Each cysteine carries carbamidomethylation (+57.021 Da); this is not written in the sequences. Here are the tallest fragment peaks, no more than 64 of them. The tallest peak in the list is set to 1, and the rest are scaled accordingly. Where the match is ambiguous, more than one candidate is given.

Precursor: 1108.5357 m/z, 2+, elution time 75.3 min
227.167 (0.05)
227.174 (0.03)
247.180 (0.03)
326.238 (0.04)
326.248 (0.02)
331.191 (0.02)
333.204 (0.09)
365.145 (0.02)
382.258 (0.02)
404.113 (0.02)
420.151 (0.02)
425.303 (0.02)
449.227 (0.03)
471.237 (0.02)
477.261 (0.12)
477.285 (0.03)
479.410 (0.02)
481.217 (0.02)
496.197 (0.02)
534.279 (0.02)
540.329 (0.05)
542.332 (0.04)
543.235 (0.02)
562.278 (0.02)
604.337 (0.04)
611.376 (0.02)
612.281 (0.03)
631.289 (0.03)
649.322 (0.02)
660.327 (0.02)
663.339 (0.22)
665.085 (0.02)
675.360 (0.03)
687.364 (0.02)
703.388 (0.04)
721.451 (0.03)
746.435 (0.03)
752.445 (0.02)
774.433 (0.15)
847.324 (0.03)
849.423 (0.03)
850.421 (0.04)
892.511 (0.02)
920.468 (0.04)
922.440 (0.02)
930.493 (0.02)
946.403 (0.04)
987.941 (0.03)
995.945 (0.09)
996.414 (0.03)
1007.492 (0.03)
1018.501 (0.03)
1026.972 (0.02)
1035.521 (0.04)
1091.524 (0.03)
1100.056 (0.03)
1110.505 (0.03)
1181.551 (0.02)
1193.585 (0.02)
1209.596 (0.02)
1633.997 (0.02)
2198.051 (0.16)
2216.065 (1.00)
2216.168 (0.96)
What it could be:
- LLVVDYATCSSSAWWGSSVK (0.99)
PTMs: only the fixed ones | Chemical formula: C100H150N24O31S | Mass error: -2.3 ppm | Matched intensity: 42% | Cleavages seen: 10 of 19 | Observed mass: 2215.057 Da | Order not fixed by the main ion series: V4-D5, Y6-A7, T8-C9, G16-K20
Peak assignments:
* 227.174 = b2
* 326.248 = b3
* 477.261 = y5
* 540.329 = b5
* 663.339 = y6
* 774.433 = b7
* 849.423 = y7
* 850.421 = y7 isotope
* 920.468 = y8
* 1007.492 = y9
* 1035.521 = b9
* 1181.551 = y11
* 1209.596 = b11
* 2216.065 = parent

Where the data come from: Peptides were produced with trypsin as the protease.